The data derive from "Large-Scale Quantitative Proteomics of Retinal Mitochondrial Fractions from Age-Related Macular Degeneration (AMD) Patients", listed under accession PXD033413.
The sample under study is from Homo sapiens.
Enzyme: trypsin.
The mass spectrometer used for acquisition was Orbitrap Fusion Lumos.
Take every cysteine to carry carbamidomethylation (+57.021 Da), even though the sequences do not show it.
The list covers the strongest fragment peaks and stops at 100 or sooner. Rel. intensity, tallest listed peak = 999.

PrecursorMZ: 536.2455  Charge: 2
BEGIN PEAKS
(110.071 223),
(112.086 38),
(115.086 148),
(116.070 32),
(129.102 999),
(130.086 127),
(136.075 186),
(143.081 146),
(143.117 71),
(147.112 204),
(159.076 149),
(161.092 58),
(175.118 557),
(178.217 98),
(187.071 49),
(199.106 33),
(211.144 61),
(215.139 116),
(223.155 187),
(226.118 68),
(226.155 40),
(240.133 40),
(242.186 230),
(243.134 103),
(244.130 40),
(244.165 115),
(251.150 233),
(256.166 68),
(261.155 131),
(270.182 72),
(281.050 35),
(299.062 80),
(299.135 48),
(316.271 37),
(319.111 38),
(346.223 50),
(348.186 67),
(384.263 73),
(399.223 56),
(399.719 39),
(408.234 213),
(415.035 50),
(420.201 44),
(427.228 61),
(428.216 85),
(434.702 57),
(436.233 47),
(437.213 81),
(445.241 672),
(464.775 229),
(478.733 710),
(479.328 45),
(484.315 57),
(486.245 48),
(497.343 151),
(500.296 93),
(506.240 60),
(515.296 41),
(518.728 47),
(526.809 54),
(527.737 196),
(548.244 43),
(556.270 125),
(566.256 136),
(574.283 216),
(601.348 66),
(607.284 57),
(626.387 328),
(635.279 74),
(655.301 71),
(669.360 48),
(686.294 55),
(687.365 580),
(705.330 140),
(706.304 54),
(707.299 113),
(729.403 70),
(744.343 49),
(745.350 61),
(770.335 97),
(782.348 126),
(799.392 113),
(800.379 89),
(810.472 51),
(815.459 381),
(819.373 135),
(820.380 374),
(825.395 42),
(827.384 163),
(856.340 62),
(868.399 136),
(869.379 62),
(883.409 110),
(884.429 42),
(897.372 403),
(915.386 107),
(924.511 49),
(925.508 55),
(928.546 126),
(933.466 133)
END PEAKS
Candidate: DAYREFDR
Estimated confidence: near certain
Next best: n/a
Mods: none; Calculated mass: 1070.4781 Da; Bond coverage: 6 of 7; Protein: Rho GTPase-activating protein 1 (ARHGAP1, Q07960); Position in protein: 142-149; Protein's organism: Homo sapiens; Order not shown by the fragments: Y3-R4
Annotation: 175.118 = y1; 437.213 = y3; 566.256 = y4; 478.733 = y7^2; 187.071 = b2; 506.240 = b4; 635.279 = b5; 782.348 = b6; 897.372 = b7; 548.244 = y4-H2O; 705.330 = y5-NH3; 868.399 = y6-NH3; 434.702 = y6-NH3^2; 159.076 = a2; 607.284 = a5; 869.379 = a7; 527.737 = precursor-NH3^2; 112.086 = immonium R-NH3; 136.075 = immonium Y